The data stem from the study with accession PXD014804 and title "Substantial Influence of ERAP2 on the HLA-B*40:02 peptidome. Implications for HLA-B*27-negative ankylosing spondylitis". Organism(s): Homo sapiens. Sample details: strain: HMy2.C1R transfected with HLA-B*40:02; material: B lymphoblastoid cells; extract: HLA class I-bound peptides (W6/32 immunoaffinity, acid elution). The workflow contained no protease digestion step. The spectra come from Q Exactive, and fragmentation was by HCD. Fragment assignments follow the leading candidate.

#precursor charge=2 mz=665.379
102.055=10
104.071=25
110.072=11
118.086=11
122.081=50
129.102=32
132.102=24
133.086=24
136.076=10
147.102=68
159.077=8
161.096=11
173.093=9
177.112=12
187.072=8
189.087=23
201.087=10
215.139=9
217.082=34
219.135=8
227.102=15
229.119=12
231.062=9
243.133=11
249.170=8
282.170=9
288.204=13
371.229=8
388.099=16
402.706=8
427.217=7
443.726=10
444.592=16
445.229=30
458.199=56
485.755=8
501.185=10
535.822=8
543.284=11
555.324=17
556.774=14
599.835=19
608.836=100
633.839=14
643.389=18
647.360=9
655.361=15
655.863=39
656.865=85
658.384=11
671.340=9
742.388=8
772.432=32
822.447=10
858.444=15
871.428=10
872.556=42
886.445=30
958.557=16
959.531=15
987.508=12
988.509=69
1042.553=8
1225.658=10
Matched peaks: y1 +L = 132.102, y2 +R = 288.204, y7 = 872.556, b4 = 458.199, b9 = 1042.553, b10^2 +R = 599.835, parent-17^2 = 656.865, immonium E = 102.055
Proposed sequence: REGDLLTKERL (confidence 90%)
Bonds covered: 3 of 10; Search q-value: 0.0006; Stretches of unproven order: R1-D4, L5-E9